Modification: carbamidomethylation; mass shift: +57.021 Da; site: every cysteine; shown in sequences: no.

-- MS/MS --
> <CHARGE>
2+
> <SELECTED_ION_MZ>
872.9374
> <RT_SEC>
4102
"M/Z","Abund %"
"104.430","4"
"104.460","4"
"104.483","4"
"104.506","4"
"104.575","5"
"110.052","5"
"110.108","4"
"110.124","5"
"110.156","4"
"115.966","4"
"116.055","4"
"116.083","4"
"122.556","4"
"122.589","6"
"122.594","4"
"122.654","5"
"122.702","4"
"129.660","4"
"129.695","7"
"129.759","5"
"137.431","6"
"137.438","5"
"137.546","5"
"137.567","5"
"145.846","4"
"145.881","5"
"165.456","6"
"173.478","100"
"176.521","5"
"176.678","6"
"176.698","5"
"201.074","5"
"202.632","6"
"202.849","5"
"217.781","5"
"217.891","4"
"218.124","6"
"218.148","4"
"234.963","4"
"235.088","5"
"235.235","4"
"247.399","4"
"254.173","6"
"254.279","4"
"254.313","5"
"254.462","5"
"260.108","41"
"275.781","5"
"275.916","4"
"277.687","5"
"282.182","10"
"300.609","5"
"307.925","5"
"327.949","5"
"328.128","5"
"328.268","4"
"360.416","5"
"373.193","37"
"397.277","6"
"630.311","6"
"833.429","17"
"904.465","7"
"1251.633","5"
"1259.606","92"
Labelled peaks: [(833.429, "y8"), (904.465, "y9 +A"), (1259.606, "y12 +PEE"), (630.311, "y12^2"), (260.108, "b2 +VC"), (373.193, "b3 +I")]
Candidate: VCIIPEEAPNAFATGR, very likely
Chemical formula: C76H121N21O24S
Intensity explained: 35%
Bonds covered: 5 of 15
From protein: Protease HtpX homolog (htpX, Q728V8)
Protein positions: 88-103
Protein's organism: Nitratidesulfovibrio vulgaris
Order not fixed by the main ion series: V1-C2, P5-E7, P9-R16

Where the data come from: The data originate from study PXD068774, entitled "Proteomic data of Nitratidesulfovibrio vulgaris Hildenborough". Sample source (organism): Nitratidesulfovibrio vulgaris str. Hildenborough. The sample: strain: Hildenborough DSM 644; material: whole cell pellet; treatment: no sulfamethoxazole; dose: 0 µM; medium: hydrogen, acetate, sulfate; time: day 31, late stationary phase; extract: tryptic digest of crude extract. The digestion used trypsin. The measurements used Orbitrap Fusion as the mass spectrometer and HCD for fragmentation.